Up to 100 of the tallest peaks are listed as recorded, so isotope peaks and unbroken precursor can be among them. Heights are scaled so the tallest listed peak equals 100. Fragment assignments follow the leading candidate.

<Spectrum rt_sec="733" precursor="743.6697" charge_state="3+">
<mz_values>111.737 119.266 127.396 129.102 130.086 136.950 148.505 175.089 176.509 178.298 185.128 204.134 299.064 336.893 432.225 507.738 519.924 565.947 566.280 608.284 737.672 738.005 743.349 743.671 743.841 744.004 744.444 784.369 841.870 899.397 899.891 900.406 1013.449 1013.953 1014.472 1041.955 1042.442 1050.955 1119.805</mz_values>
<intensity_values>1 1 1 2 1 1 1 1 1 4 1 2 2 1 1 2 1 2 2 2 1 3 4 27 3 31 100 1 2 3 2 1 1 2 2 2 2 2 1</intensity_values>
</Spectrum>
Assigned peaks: 204.13 = y2; 432.23 = y6; 1014.47 = y12; 507.74 = y12(2+); 608.28 = b11(2+); 784.37 = b15(2+); 841.87 = b16(2+); 899.40 = b17(2+); 1013.45 = b21(2+); 1041.96 = b22(2+); 129.10 = y1-H2O; 130.09 = y1-NH3; 1042.44 = b10-NH3; 175.09 = a2; 737.67 = precursor-H2O(3+); 738.01 = precursor-NH3(3+); 743.67 = precursor(3+); 744.00 = precursor(3+)+i; 1013.95 = b21(2+)+i
First choice: MASEDNRAPSRPPTGDDGGGGGK [90%]
Mods: none
Calculated mass: 2227.9876 Da
Precursor error: -0.2 ppm
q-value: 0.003
Taxon: Mus musculus

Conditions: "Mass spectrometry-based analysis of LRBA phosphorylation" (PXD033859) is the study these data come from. The sample material stems from Mus musculus. Sample conditions: strain: HEK293T; extract: trypsin digest. Peptides were produced with trypsin as the protease. Data were collected on Orbitrap Fusion Lumos.